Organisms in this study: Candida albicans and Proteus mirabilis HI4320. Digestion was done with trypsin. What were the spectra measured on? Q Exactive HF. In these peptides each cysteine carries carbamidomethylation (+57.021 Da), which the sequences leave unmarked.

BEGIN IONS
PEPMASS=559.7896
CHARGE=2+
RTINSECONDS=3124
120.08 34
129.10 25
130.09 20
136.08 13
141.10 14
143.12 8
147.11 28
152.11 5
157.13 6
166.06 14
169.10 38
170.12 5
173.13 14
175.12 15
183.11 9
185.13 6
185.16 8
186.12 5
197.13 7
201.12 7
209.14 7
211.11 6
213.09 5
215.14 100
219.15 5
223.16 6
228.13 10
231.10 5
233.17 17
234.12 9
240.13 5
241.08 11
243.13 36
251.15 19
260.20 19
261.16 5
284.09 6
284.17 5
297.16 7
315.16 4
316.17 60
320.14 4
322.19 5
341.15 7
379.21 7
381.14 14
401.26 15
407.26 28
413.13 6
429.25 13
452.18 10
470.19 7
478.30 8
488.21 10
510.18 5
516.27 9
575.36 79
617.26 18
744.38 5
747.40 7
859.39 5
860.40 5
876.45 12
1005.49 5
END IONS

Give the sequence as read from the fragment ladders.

The precursor m/z of 559.7896 at charge 2+ translates to a neutral mass of 1117.565 Da.

y ions: C-terminus first, starting mass water plus a proton (19.018):
y1 147.11: +128.09 = K
y2 260.20: +113.09 = L/I
y3 407.26: +147.06 = F
y4 478.30: +71.04 = A
y5 575.36: +97.06 = P
y7 747.40: +172.04 = possibly D + G (order not shown)
y8 876.45: +129.05 = E
y9 1005.49: +129.04 = E
MH+ - last y ion: 113.08 = L/I

These singly charged ions give only part of the sequence: LEE(172.04 Da)PAFLK. Each L may be isoleucine.

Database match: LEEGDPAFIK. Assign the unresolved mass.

172.04 Da is GD, whose residues add up to 172.048.
Total: 1117.566 Da calculated, 1117.565 Da from the precursor.

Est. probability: 99%
Ion assignments:
y1	147.11
y2	260.20
y3	407.26
y4	478.30
y5	575.36
y7	747.40
y8	876.45
y9	1005.49
b2	243.13
y1-H2O	129.10
y1-NH3	130.09
a2	215.14
int(PA-CO)	141.10
int(PA)	169.10
int(DP)	213.09
int(FI-CO)	233.17
int(FI)	261.16
int(PAF)	316.17
int(GDPA)	341.15
int(PAFI)	429.25
imm. F	120.08
Probable second peptide in the scan: LNSIATSEDEVHGFR (3+), giving y1 175.12, b2 228.13, b3 315.16, y2 322.19, y3 379.21, y4 516.27, y6 744.38